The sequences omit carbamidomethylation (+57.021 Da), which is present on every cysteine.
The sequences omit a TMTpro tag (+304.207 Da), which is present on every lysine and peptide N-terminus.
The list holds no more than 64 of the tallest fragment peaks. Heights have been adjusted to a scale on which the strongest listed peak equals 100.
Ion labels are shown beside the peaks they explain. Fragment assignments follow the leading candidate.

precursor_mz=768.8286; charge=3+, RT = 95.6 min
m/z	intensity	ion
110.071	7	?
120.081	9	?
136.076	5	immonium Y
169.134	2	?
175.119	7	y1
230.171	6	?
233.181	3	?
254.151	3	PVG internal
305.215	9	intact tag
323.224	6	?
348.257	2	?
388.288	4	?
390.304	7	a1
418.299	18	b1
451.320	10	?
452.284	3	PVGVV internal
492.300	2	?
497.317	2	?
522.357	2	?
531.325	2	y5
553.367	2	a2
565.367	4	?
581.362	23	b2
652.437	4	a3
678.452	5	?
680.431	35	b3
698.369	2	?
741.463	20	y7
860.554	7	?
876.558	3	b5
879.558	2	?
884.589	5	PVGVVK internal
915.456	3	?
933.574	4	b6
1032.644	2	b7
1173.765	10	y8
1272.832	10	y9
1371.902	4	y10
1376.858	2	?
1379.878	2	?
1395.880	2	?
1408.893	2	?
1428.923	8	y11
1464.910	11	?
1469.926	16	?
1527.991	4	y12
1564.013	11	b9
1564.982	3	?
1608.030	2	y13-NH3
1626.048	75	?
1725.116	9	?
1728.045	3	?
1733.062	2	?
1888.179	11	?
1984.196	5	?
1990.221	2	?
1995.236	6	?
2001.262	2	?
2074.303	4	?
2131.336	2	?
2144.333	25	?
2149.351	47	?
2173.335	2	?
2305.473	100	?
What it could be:
#1 IYVPVGVVKPITLAAR: high, 99%
Modified residues: only the fixed ones; Elemental formula: C97[13C]14H188N22[15N]4O25; Calculated mass: 2303.4590 Da; Matched intensity: 33%; Backbone bonds with an ion: 11 of 15; From protein: Plexin-A1 (Plxna1, A0A8I6AGW9); Residues: 814-829; Taxon: Rattus norvegicus; Precursor neutral mass: 2303.464 Da; Peptide ends: one end was not made by the enzyme; Residues whose order the peaks leave open: P10-I11, T12-A15

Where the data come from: Sample: Rattus norvegicus. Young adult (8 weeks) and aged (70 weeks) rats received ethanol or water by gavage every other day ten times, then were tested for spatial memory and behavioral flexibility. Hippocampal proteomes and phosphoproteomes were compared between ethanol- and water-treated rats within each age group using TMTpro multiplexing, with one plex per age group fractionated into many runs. Recorded for this sample: material: hippocampus; time: young adult (8 weeks old at start); tmt mix: ethanol gavage and water gavage rats; fraction: 7. The digest was prepared with trypsin. Data acquired on Q Exactive HF.